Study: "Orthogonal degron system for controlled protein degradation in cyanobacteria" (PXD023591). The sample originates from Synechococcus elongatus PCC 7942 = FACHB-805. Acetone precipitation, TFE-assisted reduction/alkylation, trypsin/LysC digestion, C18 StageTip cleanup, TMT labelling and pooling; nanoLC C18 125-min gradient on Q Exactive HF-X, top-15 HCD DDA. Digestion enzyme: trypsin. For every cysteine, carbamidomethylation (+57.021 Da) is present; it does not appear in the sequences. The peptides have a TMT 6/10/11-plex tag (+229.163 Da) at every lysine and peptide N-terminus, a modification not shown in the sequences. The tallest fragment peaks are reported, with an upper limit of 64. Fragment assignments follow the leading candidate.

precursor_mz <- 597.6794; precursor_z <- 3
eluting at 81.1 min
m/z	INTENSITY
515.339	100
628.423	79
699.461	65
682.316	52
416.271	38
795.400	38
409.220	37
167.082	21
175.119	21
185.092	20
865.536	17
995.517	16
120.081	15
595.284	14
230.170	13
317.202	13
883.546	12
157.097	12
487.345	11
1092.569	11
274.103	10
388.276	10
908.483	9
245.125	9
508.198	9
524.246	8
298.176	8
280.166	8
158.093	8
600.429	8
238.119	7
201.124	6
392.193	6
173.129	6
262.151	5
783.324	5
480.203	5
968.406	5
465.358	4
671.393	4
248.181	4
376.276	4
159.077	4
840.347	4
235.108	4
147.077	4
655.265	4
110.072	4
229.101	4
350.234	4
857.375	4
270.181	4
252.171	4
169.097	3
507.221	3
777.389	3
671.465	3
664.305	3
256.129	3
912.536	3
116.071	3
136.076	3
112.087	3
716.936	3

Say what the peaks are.
y1 at 175.12 | y2 at 262.15 | y3 at 409.22 | y4 at 524.25 | y5 at 595.28 | y6 at 682.32 | y7 at 795.40 | y8 at 908.48 | y9 at 995.52 | y10 at 1092.57 | b1 at 317.20 | b2 at 416.27 | b3 at 515.34 | b4 at 628.42 | b5 at 699.46 | b7 at 883.55 | y1-17 at 158.09 | y2-17 at 245.13 | y3-17 at 392.19 | y4-17 at 507.22 | y6-18 at 664.31 | y7-18 at 777.39 | b7-18 at 865.54 | a2 at 388.28 | a3 at 487.35 | a4 at 600.43 | a5 at 671.47 | int. PS-28 at 157.10 | int. SA at 159.08 | int. PS-18 at 167.08 | int. AP at 169.10 | int. SI-28 at 173.13 | int. PS at 185.09 | int. SI at 201.12 | int. FS at 235.11 | int. APS-18 at 238.12 | int. APS at 256.13 | int. SAD at 274.10 | int. PSI-18 at 280.17 | int. PSI at 298.18 | imm. R-17 at 112.09 | imm. F at 120.08 | tag ion at 230.17

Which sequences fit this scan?
SVVIAPSILSADFSR
ID confidence: 0.99
Runners-up: none

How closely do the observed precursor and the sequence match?
theoretical_mz=597.6786; error=+1.3 ppm.

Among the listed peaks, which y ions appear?
y1, y2, y3, y4, y5, y6, y7, y8, y9 and y10.

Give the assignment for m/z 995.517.
m/z 995.517 represents y9, namely the last 9 residues (SILSADFSR), charge 1+.